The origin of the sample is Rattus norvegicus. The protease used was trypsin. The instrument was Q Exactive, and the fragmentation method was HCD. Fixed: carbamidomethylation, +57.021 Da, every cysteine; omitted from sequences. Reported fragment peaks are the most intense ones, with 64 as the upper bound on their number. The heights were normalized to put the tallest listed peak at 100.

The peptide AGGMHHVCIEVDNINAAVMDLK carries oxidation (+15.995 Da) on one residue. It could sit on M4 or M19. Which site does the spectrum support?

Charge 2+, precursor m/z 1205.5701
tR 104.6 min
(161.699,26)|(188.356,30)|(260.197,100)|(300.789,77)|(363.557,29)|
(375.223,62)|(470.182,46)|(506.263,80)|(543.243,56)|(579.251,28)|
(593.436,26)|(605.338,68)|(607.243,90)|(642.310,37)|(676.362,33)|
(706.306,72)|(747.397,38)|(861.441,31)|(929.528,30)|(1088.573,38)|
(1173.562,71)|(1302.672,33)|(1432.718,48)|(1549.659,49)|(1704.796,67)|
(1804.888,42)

Position of the modification: M4. Written out: AGGM(ox)HHVCIEVDNINAAVMDLK. The ions y4 at 506.263, b6 at 607.243 and b7 at 706.306 fit M4 and not M19.

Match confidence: confident, 99%
Fragment annotation: y2 (260.197), b6 (607.243), y4 (506.263), b7 (706.306), precursor-CH4SO 2+ (1173.562), y5 (605.338), y15 (1704.796), y3 (375.223), b6-CH4SO (543.243), b14 (1549.659), b5 (470.182), y7 (747.397), y10 (1088.573), b7-CH4SO (642.310), y6 (676.362), y12 (1302.672), y8 (861.441)